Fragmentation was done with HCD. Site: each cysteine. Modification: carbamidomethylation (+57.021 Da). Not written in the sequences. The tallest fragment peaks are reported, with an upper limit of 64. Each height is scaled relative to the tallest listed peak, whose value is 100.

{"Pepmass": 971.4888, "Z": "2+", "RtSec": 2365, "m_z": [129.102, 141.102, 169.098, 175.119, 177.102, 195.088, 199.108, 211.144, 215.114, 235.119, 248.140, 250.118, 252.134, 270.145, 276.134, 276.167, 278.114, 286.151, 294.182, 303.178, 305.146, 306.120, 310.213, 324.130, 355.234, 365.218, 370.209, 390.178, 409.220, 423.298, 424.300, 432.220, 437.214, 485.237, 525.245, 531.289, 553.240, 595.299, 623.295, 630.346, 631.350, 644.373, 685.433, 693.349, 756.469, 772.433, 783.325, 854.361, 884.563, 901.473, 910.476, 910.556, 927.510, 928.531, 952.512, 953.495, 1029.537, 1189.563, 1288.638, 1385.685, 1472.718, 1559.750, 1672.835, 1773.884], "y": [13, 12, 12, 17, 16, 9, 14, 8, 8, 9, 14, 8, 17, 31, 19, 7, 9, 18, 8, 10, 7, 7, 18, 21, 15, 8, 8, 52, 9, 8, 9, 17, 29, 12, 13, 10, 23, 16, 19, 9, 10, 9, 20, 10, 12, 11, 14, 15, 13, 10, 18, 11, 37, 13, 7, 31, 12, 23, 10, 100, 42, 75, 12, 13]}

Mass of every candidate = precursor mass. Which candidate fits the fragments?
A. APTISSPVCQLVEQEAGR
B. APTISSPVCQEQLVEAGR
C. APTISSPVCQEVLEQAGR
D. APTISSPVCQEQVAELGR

Pick B, APTISSPVCQEQLVEAGR. Matched ions (b and y): 15 for A, 18 for B, 15 for C and 15 for D.

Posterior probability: 99%
Fragment ions:
- a2, 141.102
- b2, 169.098
- y1, 175.119
- int. PT, 199.108
- y2-NH3, 215.114
- b3-H2O, 252.134
- b3, 270.145
- y3-NH3, 286.151
- y3, 303.178
- b4-H2O, 365.218
- y4, 432.220
- y5, 531.289
- y6, 644.373
- y12²⁺, 693.349
- y7, 772.433
- y8, 901.473
- y9, 1029.537
- y10, 1189.563
- y11, 1288.638
- y12, 1385.685
- y13, 1472.718
- y14, 1559.750
- y15, 1672.835
- y16, 1773.884